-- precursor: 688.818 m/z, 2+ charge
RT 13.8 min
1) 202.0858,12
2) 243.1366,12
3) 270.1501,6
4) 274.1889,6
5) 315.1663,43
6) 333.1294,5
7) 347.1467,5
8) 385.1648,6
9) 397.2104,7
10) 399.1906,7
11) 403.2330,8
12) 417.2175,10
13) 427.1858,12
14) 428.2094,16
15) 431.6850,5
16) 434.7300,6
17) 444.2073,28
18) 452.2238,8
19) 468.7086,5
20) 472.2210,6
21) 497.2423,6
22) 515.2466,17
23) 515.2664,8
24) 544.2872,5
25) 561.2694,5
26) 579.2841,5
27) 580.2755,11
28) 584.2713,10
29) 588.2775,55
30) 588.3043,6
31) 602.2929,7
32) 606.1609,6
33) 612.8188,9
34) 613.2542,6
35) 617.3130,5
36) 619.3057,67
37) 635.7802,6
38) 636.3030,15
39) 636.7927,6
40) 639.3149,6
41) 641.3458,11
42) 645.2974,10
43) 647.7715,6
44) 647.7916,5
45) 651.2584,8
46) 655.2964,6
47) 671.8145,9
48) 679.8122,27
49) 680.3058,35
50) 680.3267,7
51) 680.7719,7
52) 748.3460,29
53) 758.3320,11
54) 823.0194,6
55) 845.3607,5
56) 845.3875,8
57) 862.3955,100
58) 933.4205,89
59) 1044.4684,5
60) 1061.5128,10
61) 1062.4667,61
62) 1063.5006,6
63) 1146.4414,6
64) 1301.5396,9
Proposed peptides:
1) SNIEANESEEVR (0.99)
Mods: none | Molecular formula: C54H89N17O25 | Protein's organism: Bos taurus | Measured neutral mass: 1375.621 Da | Residues the ladder does not order: V11-R12
Peak assignments: 202.0858 = b2, 274.1889 = y2, 315.1663 = b3, 403.2330 = y3, 427.1858 = b4-17, 444.2073 = b4, 497.2423 = b5-18, 515.2466 = b5, 579.2841 = y10-18^2, 588.2775 = y10^2, 619.3057 = y5, 636.3030 = y11-18^2, 636.7927 = y11-17^2, 645.2974 = y11^2, 679.8122 = precursor-18^2, 680.3058 = precursor-17^2, 748.3460 = y6, 758.3320 = b7, 845.3607 = b8, 862.3955 = y7, 933.4205 = y8, 1044.4684 = y9-18, 1062.4667 = y9

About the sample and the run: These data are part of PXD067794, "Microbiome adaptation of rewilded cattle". The sample under study is from Bos taurus. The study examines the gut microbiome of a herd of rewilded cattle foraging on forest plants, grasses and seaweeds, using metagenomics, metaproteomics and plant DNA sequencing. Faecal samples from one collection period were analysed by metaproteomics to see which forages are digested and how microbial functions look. Recorded for this sample: material: feces; setting: rewilded free-ranging herd, forest and coastal foraging; extract: microbial cell protein, in-gel tryptic digest. Cleaved with trypsin. The mass spectrometer used for acquisition was timsTOF Pro.